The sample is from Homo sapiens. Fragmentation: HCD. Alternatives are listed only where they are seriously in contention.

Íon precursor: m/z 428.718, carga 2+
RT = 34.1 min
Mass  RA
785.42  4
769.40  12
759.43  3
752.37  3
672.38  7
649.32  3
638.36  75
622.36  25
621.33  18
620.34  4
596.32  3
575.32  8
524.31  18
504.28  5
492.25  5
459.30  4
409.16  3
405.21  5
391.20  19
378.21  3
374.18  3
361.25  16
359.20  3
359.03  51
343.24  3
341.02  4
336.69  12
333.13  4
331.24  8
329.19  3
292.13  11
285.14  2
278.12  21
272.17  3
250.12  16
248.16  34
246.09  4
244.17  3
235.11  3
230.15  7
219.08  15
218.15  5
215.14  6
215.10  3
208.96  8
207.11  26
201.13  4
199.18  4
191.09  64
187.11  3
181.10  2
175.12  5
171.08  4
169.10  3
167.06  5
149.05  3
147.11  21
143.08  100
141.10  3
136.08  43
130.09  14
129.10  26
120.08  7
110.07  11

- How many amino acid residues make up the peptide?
  It contains 7 residues.

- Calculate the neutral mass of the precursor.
  It comes to 855.421 Da, via (m/z − 1.00728) × 2.

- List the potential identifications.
  1. SMNYLTK	confident, 99%

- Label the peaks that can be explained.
  129.10: y1-H2O, 130.09: y1-NH3, 136.08: Imm-Y, 147.11: y1, 191.09: a2, 215.14: int. LT, 219.08: b2, 230.15: y2-H2O, 246.09: int. MN, 248.16: y2, 250.12: int. NY-CO, 278.12: int. NY, 333.13: b3, 343.24: y3-H2O, 361.25: y3, 378.21: int. YLT, 391.20: int. NYL, 409.16: int. MNY, 492.25: int. NYLT, 524.31: y4, 620.34: y5-H2O, 621.33: y5-NH3, 638.36: y5, 752.37: y6-NH3, 769.40: y6

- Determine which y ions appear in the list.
  y1, y2, y3, y4, y5 and y6.